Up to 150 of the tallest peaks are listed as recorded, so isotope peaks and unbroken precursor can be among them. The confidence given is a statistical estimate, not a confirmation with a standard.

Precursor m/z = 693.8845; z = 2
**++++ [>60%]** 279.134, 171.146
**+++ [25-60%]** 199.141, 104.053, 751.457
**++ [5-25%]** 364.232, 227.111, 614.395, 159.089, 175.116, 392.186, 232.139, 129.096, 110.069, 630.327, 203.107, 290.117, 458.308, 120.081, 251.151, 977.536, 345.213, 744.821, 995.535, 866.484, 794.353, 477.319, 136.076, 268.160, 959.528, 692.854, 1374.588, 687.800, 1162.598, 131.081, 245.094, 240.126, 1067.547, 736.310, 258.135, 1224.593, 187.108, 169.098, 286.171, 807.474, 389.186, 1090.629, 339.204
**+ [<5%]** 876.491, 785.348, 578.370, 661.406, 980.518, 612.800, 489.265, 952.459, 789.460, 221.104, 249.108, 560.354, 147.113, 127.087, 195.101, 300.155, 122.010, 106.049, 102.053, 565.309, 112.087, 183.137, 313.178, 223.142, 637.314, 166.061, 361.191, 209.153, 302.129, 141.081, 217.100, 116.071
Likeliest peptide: IHLITTQSTLPY
Probability: 99%
Formula: C64H103N15O19
Precursor mass error: -0.7 ppm
Matched intensity: 24%
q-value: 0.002
Specificity: one end was not made by the enzyme
Residues the ladder does not order: I1-H2, T6-Q7, S8-L10, P11-Y12
Peak labels: immonium Y (136.076), b2+ (251.151), y2+ (279.134), b3+ (364.232), b4+ (477.319), b5-H2O+ (560.354), b5+ (578.370), b6-H2O+ (661.406), b7-H2O+ (789.460), b7+ (807.474), b8-H2O+ (876.491), b9-H2O+ (977.536), b10-H2O+ (1090.629)

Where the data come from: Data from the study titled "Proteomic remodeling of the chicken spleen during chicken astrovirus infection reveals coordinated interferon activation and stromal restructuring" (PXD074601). The sample material stems from Gallus gallus. The sample: strain: specific-pathogen-free White Leghorn; material: spleen; time: 4 days post-infection. Cleaved with trypsin. MS instrument: Q Exactive.